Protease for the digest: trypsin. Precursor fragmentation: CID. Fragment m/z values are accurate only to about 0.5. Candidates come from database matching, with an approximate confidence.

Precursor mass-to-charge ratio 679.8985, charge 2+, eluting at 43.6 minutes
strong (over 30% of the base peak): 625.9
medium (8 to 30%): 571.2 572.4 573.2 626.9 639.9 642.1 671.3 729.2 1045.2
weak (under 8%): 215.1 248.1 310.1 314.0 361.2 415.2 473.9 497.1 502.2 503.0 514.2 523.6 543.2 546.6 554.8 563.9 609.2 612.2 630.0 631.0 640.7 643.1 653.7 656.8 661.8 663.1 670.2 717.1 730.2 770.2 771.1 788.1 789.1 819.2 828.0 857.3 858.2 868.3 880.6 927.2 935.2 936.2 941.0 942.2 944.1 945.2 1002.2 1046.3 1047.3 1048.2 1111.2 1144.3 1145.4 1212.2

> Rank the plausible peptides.
  TLVTSQSAPLLTK	0.99

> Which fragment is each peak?
b3+ 314.0 | b5+ 502.2 | y5+ 571.2 | y11++ 573.2 | b6+ 630.0 | y6+ 642.1 | y6+ isotope 643.1 | precursor-NH3++ 671.3 | b7+ 717.1 | y7+ 729.2 | y7+ isotope 730.2 | b8-H2O+ 770.2 | b8+ 788.1 | b8+ isotope 789.1 | y9-NH3+ 927.2 | y10+ 1045.2 | y10+ isotope 1046.3 | y11+ 1144.3

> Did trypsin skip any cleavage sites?
Missed sites: 0.

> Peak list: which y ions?
y5, y6, y7, y10 and y11.

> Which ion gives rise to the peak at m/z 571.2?
m/z 571.2 is y5+: the last 5 residues (PLLTK), charge 1+.